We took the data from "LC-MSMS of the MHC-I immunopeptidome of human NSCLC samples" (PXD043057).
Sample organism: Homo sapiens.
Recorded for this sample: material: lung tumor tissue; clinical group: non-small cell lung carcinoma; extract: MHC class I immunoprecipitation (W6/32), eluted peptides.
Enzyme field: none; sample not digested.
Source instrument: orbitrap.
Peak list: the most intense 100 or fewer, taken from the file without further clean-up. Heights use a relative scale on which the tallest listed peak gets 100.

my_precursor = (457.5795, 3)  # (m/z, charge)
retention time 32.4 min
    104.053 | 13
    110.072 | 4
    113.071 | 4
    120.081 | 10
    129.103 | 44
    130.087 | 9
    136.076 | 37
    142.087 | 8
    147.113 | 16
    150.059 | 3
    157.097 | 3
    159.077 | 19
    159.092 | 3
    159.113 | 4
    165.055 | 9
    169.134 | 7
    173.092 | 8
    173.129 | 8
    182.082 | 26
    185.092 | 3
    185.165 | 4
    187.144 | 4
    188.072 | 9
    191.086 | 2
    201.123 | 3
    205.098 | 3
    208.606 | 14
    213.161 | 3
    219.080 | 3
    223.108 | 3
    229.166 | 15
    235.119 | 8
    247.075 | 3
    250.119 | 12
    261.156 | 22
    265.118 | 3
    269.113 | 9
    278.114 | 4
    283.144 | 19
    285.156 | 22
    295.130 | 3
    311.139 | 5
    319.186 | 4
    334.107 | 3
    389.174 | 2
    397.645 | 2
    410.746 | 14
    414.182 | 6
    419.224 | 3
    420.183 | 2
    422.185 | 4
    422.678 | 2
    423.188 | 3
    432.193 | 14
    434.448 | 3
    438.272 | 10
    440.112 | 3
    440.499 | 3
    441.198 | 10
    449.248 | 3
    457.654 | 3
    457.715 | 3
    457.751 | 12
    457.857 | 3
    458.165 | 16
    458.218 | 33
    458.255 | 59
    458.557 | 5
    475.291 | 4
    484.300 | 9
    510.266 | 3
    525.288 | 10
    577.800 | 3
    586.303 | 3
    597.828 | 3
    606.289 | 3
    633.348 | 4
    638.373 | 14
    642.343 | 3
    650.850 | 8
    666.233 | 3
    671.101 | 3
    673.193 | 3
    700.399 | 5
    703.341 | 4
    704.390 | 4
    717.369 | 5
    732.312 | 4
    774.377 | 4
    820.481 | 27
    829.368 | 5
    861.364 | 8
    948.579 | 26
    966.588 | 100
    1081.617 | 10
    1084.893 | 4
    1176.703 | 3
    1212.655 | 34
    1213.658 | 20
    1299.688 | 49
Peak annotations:
  104.053 imm. M
  120.081 imm. F
  129.103 y1-H2O
  130.087 y1-NH3
  136.076 imm. Y
  147.113 y1
  159.077 b2
  334.107 int SMD
  438.272 y3
  597.828 y9-H2O++
  820.481 int PKRFYK
  966.588 y7
  1081.617 y8
  1212.655 y9
  1213.658 y9 13C
  1299.688 y10
Best match: ASMDPKRFYKK
Match confidence: very strong, 99%
Mods: none
Molecular formula: C62H99N17O16S
Intensity explained: 39%
Backbone bonds with an ion: 6 of 10
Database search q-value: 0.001
From protein: Deoxynucleotidyltransferase terminal-interacting protein 2 (DNTTIP2, Q5QJE6)
Location: 668-678
Order taken from the database: P5-F8, Y9-K10